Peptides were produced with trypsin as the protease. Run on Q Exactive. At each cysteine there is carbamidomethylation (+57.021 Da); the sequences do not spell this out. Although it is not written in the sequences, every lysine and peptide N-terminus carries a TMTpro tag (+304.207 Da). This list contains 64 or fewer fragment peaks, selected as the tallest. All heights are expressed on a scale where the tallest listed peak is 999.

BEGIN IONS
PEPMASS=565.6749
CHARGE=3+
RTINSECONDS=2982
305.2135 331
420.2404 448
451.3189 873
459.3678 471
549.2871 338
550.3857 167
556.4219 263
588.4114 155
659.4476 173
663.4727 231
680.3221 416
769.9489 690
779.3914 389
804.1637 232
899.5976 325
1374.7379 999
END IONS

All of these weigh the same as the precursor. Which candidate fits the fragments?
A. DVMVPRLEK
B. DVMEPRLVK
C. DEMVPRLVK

C

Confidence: 99%
Annotation: 305.2135 (tag ion), 420.2404 (b_1), 451.3189 (y_1), 549.2871 (b_2), 550.3857 (y_2), 663.4727 (y_3), 680.3221 (b_3), 779.3914 (b_4), 899.5976 (y_5-17)